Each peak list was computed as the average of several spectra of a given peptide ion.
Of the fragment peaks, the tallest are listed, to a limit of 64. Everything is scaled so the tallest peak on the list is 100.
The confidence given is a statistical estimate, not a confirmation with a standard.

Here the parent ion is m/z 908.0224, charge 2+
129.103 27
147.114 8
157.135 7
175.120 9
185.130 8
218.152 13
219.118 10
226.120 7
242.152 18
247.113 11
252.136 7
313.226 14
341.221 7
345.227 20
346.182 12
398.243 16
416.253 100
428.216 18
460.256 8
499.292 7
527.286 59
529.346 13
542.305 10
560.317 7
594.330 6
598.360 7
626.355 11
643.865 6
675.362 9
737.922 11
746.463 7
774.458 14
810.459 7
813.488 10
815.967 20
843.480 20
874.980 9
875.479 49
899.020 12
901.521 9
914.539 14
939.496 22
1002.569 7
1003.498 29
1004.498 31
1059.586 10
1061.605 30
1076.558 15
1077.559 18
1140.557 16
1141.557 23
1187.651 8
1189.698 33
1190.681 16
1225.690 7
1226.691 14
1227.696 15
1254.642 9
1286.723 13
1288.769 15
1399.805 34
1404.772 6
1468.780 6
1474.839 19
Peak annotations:
  147.11 y1
  218.15 y2
  416.25 y4
  813.49 y8
  914.54 y9
  1061.61 y10
  1189.70 y11
  1288.77 y12
  1474.84 y14
  737.92 y14++
  815.97 y16++
  185.13 b2
  242.15 b3
  341.22 b4
  398.24 b5
  527.29 b6
  626.36 b7
  901.52 b9
  1002.57 b10
  1059.59 b11
  1187.65 b12
  594.33 b12++
  1286.72 b13
  643.87 b13++
  1399.81 b14
  129.10 y1-H2O
  157.14 a2
  313.23 a4
  499.29 a6
  598.36 a7
  899.02 precursor-H2O++
  1190.68 y11 isotope
Assignment: ALGVGEVKFTGQVLPTAK
Reliability: 99%
Competing matches: -
Modified residues: none; Elemental formula: C83H139N21O24; Calculated mass: 1814.0302 Da; Explained intensity: 56%; Protein's organism: Escherichia coli

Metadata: Sample from Escherichia coli. Note that fragmentation was by HCD.